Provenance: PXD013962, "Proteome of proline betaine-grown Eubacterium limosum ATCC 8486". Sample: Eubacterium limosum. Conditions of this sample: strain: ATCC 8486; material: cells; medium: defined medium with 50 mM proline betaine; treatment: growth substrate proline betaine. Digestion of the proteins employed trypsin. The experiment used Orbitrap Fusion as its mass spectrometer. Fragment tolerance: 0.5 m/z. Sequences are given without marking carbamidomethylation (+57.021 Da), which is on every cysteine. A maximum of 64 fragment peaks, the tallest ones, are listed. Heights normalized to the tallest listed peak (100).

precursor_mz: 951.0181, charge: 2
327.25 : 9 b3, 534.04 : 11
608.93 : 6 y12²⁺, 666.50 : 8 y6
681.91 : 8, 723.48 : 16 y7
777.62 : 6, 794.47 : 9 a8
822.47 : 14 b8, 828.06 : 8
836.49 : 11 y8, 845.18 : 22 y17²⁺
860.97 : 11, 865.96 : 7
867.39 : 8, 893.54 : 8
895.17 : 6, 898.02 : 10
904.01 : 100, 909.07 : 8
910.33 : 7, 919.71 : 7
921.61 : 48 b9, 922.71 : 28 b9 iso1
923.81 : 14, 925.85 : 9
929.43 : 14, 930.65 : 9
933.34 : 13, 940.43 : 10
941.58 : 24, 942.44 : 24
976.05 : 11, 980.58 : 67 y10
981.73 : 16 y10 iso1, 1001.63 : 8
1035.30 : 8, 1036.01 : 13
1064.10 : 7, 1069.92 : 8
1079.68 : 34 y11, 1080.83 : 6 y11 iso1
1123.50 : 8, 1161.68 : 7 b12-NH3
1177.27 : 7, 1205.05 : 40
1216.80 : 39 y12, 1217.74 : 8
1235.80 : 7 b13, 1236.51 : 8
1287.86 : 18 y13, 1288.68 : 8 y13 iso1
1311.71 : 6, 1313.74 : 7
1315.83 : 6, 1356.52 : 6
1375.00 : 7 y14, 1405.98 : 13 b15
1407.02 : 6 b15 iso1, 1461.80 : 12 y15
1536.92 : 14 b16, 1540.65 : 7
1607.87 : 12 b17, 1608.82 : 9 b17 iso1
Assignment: LVNLSSAHVGSLGGIMAFK (prob. 99%)
Elemental formula: C85H141N23O24S | Monoisotopic mass: 1900.0241 Da | Matched intensity: 48% | Bonds covered: 14 of 18 | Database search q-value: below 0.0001